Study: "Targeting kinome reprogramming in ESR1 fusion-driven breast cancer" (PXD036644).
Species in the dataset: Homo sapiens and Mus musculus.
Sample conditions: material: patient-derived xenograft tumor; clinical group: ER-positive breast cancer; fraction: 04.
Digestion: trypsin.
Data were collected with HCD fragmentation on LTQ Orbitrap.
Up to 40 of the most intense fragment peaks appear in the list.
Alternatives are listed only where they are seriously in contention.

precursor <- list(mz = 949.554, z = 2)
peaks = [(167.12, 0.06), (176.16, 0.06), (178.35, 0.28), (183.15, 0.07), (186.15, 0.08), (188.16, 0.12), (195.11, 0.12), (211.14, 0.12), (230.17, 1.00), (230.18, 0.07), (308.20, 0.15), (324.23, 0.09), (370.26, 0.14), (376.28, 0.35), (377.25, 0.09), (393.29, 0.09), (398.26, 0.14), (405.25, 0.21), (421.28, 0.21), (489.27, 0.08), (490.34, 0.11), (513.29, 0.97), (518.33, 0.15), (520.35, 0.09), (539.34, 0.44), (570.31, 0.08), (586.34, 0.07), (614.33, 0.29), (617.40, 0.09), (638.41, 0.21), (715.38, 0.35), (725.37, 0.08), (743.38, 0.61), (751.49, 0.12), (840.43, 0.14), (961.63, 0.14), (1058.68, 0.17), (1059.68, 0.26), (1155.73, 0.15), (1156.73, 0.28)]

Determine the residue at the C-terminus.
K (lysine).

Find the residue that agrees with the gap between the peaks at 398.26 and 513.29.
The distance between the peaks is 115.03, which fits the residue mass of aspartate (D), 115.03.

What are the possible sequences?
[TMT6plex]-PADTEPPPLLVYK[TMT6plex], probability 0.99

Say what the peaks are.
167.12 [PP-CO internal] | 183.15 [PL-CO internal] | 195.11 [PP internal] | 211.14 [PL internal] | 230.17 [tag ion] | 308.20 [PPL internal] | 324.23 [PLL internal] | 370.26 [a(2)] | 376.28 [y(1)] | 398.26 [b(2)] | 405.25 [PPPL internal] | 421.28 [PPLL internal] | 513.29 [b(3)] | 518.33 [PPPLL internal] | 520.35 [PPLLV internal] | 539.34 [y(2)] | 586.34 [a(4)] | 614.33 [b(4)] | 617.40 [PPPLLV internal] | 638.41 [y(3)] | 715.38 [a(5)] | 725.37 [b(5)-H2O] | 743.38 [b(5)] | 751.49 [y(4)] | 840.43 [b(6)] | 961.63 [y(6)] | 1058.68 [y(7)] | 1155.73 [y(8)]

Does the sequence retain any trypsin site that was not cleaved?
Missed cleavages: none.

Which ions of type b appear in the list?
b2, b3, b4, b5 and b6.